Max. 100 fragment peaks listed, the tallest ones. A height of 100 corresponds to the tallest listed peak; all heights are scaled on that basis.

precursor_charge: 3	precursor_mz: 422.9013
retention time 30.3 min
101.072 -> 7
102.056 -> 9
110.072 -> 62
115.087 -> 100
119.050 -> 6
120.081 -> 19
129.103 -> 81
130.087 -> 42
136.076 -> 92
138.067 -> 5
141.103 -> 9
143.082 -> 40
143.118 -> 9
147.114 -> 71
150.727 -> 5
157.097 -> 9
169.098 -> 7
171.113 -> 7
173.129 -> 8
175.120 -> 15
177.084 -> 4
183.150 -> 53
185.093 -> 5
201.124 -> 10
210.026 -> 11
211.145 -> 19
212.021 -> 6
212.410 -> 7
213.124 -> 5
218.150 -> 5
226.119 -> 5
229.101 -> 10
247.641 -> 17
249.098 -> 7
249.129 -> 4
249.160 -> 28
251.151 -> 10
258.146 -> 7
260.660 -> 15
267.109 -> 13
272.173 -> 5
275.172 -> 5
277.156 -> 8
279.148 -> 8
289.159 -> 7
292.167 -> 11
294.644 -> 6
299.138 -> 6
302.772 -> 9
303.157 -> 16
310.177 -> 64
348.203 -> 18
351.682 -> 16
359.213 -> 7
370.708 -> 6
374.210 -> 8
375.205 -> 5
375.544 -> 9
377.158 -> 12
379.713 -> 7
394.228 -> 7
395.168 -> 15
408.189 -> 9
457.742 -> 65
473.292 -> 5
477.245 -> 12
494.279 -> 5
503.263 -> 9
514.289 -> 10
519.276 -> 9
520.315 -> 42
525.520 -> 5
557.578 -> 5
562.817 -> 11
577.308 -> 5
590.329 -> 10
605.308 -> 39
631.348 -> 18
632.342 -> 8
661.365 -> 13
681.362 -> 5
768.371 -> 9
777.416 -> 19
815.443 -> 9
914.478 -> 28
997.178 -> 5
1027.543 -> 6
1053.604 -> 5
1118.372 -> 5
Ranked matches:
1. AAPIHEQPLYK 99%
PTMs: none
Elemental formula: C59H91N15O16
Precursor mass error: +4.1 ppm
Matched intensity: 72%
Protein match: Large ribosomal subunit protein mL37 (Mrpl37, Q6AXT0)
Protein positions: 90-100
Precursor neutral mass: 1265.682 Da
Peaks accounted for:
| m/z | ion |
|---|---|
| 101.072 | imm. Q |
| 102.056 | imm. E |
| 110.072 | imm. H |
| 115.087 | a2 |
| 129.103 | y1-18 |
| 130.087 | y1-17 |
| 136.076 | imm. Y |
| 141.103 | int(AP-28) |
| 143.082 | b2 |
| 147.114 | y1 |
| 169.098 | int(AP) |
| 183.150 | int(PI-28) |
| 211.145 | int(PI) |
| 226.119 | int(QP) |
| 249.098 | int(HE-18) |
| 249.160 | int(LY-28) |
| 251.151 | int(IH) |
| 260.660 | y4^2 |
| 267.109 | int(HE) |
| 277.156 | int(LY) |
| 292.167 | y2-18 |
| 310.177 | y2 |
| 348.203 | int(PIH) |
| 374.210 | int(PLY) |
| 375.544 | y9^3 |
| 377.158 | int(HEQ-18) |
| 395.168 | int(HEQ) |
| 457.742 | y7^2 |
| 477.245 | int(PIHE) |
| 514.289 | y8^2 |
| 520.315 | y4 |
| 562.817 | y9^2 |
| 605.308 | int(PIHEQ) |
| 631.348 | y5-17 |
| 777.416 | y6 |
| 914.478 | y7 |

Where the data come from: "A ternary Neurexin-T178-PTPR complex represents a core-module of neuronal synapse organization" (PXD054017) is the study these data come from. Species in the dataset: Mus musculus and Rattus norvegicus. Digestion enzyme: trypsin. Frag. method: HCD.